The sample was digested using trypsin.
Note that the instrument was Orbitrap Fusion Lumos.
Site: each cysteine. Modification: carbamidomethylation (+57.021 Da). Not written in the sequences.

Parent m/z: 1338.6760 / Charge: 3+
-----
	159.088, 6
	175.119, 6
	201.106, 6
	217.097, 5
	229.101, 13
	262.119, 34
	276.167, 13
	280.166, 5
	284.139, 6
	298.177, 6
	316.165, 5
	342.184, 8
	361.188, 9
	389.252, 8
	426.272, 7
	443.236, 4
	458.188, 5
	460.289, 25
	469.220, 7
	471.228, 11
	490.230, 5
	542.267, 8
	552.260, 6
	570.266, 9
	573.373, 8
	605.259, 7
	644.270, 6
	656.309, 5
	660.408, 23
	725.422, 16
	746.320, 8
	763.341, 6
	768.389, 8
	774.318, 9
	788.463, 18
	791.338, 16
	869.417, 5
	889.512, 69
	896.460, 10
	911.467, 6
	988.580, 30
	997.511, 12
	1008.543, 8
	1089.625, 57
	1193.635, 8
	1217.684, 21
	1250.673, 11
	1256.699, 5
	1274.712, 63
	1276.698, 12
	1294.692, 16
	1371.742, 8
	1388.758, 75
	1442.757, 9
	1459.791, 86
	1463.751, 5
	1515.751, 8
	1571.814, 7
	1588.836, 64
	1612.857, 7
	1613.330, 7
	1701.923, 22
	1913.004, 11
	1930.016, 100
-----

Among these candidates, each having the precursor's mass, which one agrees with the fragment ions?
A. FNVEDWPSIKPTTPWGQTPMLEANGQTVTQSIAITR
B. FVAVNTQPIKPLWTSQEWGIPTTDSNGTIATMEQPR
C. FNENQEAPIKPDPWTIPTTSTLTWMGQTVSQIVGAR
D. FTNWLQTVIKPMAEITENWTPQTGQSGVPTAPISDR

A = FNVEDWPSIKPTTPWGQTPMLEANGQTVTQSIAITR. Matching b and y ions: 24 for A, 1 for B, 2 for C and 2 for D.

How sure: 0.99
Assigned peaks:
y(1): 175.119
int PM-CO: 201.106
int PM: 229.101
b(2): 262.119
y(2): 276.167
int PSI-H2O: 280.166
int WP: 284.139
int PSI: 298.177
int PML: 342.184
b(3): 361.188
y(3): 389.252
int PSIK: 426.272
int TPML: 443.236
int NVED: 458.188
y(4): 460.289
int PWGQ: 469.220
int PMLE: 471.228
b(4): 490.230
int PMLEA: 542.267
int PWGQT: 570.266
y(5): 573.373
b(5): 605.259
int PMLEAN: 656.309
y(6): 660.408
a(6): 763.341
b(6)-NH3: 774.318
y(7): 788.463
b(6): 791.338
y(8): 889.512
y(9): 988.580
y(10): 1089.625
y(11): 1217.684
y(12)-H2O: 1256.699
y(12): 1274.712
y(13): 1388.758
y(14)-NH3: 1442.757
y(14): 1459.791
y(27)^2+: 1463.751
b(13): 1515.751
y(15)-NH3: 1571.814
y(15): 1588.836
y(16): 1701.923
y(18): 1930.016